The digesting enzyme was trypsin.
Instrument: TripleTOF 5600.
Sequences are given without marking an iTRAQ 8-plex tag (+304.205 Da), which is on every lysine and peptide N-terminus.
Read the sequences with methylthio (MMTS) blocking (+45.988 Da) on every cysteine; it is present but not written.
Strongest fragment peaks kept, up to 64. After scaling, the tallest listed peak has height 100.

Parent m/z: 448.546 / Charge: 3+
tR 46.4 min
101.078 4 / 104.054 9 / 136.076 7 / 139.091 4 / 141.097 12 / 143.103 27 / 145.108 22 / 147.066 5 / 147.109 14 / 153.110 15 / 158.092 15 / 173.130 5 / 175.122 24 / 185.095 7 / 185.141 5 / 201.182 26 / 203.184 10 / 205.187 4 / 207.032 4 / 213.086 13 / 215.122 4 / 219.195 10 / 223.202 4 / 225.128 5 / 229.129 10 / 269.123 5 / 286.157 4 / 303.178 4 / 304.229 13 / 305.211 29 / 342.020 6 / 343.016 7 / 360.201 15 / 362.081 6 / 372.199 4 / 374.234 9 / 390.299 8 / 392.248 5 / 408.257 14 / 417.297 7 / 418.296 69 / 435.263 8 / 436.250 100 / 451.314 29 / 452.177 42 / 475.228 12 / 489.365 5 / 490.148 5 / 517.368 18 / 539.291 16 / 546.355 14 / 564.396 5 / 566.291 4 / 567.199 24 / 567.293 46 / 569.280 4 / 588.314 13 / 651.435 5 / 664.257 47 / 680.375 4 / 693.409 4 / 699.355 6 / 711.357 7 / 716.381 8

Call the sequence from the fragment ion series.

The precursor sits at m/z 448.546 with charge 3+, so the neutral mass is 1342.616 Da.

y series, C-terminal end first, starting from the mass of water plus a proton (19.018):
y1 175.122: +156.104 = R
y2 303.178: +128.056 = Q
y3 452.177: +148.999 = C(+45.99)
y4 567.199: +115.022 = D
y5 664.257: +97.058 = P
Taking the last y ion from MH+ leaves 679.37 = a gap, left open

b ladder, starting at 1.007 for a proton, read from the N-terminus:
b1 436.250: +435.243 = M with the terminal +304.21
b2 567.293: +131.043 = M
b3 680.375: +113.082 = L/I

MMIPDCQR matches; calculated mass 1342.617 Da. Telling L from I takes more than these masses.

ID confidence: almost certain, 99%
Marked peaks: 175.122 (y(1)); 303.178 (y(2)); 452.177 (y(3)); 567.199 (y(4)); 664.257 (y(5)); 436.250 (b(1)); 567.293 (b(2)); 680.375 (b(3)); 158.092 (y(1)-NH3); 408.257 (a(1)); 539.291 (a(2)); 362.081 (internal PDC); 104.054 (imm. M); 305.211 (intact tag)